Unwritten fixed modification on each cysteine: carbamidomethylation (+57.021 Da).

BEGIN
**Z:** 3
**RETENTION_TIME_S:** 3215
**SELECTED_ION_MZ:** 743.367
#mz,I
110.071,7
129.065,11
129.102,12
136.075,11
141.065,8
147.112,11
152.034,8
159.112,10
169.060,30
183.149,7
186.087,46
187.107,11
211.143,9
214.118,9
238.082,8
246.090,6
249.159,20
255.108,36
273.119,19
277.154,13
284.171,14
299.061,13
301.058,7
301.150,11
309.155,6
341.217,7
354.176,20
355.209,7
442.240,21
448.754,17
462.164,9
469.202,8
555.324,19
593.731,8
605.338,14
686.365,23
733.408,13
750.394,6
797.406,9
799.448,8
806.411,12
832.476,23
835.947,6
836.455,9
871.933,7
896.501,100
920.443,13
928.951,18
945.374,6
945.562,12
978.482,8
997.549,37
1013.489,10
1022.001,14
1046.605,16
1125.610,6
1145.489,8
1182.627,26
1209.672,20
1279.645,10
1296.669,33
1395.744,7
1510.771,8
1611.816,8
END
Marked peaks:
- y1 +K, 147.112
- y2 +H, 284.171
- y3 +A, 355.209
- y4 +S, 442.240
- y5 +L, 555.324
- y6 +M, 686.365
- y7 +L, 799.448
- y8 +P, 896.501
- y8++, 448.754
- y9 +T, 997.549
- y10 +Q, 1125.610
- y11 +G, 1182.627
- y12 +N, 1296.669
- y13 +V, 1395.744
- y14 +D, 1510.771
- y15 +T, 1611.816
- y15++, 806.411
- y16++ +M, 871.933
- y17++ +N, 928.951
- y18++ +V, 978.482
- y19++ +S, 1022.001
- b2 +GQ, 186.087
- b3 +S, 273.119
- y1-H2O, 129.102
- y12-NH3, 1279.645
- y15-H2O++, 797.406
- y17-NH3++, 920.443
- y19-NH3++, 1013.489
- b2-NH3, 169.060
- b3-H2O, 255.108
- b4-H2O, 354.176
- b5-NH3, 469.202
- int SV-CO, 159.112
- int PL-CO, 183.149
- int SV, 187.107
- int PL, 211.143
- int VN, 214.118
- int NM, 246.090
- int SVN, 301.150
- int NMTD, 462.164
- imm(H), 110.071
Candidates:
- GQSVNMTDVNGQTPLMLSAHK, near certain, 99%
Formula: C92H154N28O32S2; Calculated monoisotopic mass: 2227.0725 Da; Matched intensity: 73%; Protein match: Palmitoyltransferase ZDHHC13 (ZDHHC13, Q8IUH4); Location: 172-192; Neutral mass: 2227.079 Da; Order taken from the database: G1-Q2

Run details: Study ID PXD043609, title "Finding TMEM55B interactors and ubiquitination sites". The sample under study is from Homo sapiens. Sample conditions: strain: U2OS; material: cells; genotype: overexpression of TMEM55B-GFP; extract: GFP immunoprecipitation, gel bands. Protein digestion was performed with trypsin. These are HCD spectra acquired on Orbitrap Fusion Lumos.